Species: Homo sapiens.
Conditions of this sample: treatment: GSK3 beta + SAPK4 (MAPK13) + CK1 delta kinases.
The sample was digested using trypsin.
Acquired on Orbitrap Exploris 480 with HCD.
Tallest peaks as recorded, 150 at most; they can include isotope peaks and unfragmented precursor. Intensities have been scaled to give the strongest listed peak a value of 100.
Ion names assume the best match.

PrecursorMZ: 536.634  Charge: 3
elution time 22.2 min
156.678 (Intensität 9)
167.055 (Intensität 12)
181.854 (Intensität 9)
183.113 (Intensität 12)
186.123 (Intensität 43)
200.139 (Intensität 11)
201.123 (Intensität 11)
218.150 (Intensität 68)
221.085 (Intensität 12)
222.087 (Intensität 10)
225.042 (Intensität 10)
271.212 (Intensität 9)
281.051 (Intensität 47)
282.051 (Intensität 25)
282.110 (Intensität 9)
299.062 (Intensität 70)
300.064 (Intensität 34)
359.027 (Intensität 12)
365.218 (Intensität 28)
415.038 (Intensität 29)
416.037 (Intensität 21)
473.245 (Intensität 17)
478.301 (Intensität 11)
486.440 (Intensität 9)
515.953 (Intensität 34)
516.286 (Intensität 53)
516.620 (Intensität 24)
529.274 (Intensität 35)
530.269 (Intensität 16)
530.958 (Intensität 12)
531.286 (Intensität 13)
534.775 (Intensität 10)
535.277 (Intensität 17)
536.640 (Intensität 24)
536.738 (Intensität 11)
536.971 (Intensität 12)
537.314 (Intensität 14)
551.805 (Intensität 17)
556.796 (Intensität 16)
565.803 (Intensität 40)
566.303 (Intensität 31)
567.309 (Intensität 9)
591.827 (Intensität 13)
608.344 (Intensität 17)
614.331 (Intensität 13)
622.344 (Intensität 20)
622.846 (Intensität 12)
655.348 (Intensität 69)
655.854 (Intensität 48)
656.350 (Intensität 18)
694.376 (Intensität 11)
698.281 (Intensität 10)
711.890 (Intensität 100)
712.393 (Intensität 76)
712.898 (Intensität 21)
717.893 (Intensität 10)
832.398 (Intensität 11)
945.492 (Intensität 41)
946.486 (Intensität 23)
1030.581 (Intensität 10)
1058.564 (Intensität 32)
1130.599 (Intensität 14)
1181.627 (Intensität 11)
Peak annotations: y2 +AK at 218.150, y3 +F at 365.218, y3^2+ at 183.113, y4 +I at 478.301, y6 +SE at 694.376, y11^2+ at 655.348, y12^2+ +L at 711.890, b9 at 1130.599, b9^2+ at 565.803, b10^2+ +I at 622.344, y2-H2O at 200.139, y2-NH3 at 201.123, b9-H2O^2+ at 556.796, a2 at 271.212, p-NH3^3+ at 530.958, b9^2+ isotope at 566.303, b10^2+ isotope at 622.846, y11^2+ isotope at 655.854, y11^2+ 2nd isotope at 656.350, y12^2+ isotope at 712.393, y12^2+ 2nd isotope at 712.898
Putative peptide: K(+57.02)LSRPFQSEIFAK - fair, 75% or (+57.02)-KLSRPFQSEIFAK - speculative, 15%
The doubt is over which residue is modified.
Source protein: Mitogen-activated protein kinase 13 (MAPK13, O15264)
Location: 55-67
Species: Homo sapiens